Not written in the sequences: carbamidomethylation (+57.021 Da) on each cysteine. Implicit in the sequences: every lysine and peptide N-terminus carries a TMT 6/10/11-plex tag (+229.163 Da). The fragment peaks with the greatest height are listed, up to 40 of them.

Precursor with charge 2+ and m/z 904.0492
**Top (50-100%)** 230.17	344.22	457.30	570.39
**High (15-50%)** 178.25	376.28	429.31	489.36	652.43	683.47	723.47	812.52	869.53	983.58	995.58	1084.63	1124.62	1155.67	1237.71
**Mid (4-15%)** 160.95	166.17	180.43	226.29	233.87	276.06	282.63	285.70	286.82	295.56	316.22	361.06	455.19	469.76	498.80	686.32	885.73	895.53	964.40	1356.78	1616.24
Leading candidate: NLLIEGNTAYLK
Match confidence: 99%
PTMs: only the fixed ones
Elemental formula: C77[13C]8H141N17[15N]2O23
Precursor mass error: +10.0 ppm
Cleavages seen: 11 of 11
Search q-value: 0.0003
From protein: FAD:protein FMN transferase (Dhaf_1499, B8FP26)
Taxon: Desulfitobacterium hafniense
Neutral mass: 1806.084 Da
Stretches of unproven order: none
What each peak is: 570.39 -> b3+, 457.30 -> b2+, 230.17 -> cleaved tag, 344.22 -> b1+, 683.47 -> b4+, 376.28 -> y1+, 429.31 -> a2+, 489.36 -> y2+, 1124.62 -> y8+, 1237.71 -> y9+, 812.52 -> b5+, 995.58 -> y7+, 1155.67 -> b9+, 652.43 -> y3+, 723.47 -> y4+, 869.53 -> b6+, 983.58 -> b7+, 1084.63 -> b8+, 895.53 -> precursor-NH3++, 316.22 -> a1+

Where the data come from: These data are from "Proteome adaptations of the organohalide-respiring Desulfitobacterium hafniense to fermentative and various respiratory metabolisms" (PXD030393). Source species: Desulfitobacterium hafniense DCB-2. Digestion enzyme: trypsin. Instrument = Orbitrap Fusion Lumos; fragmentation = HCD.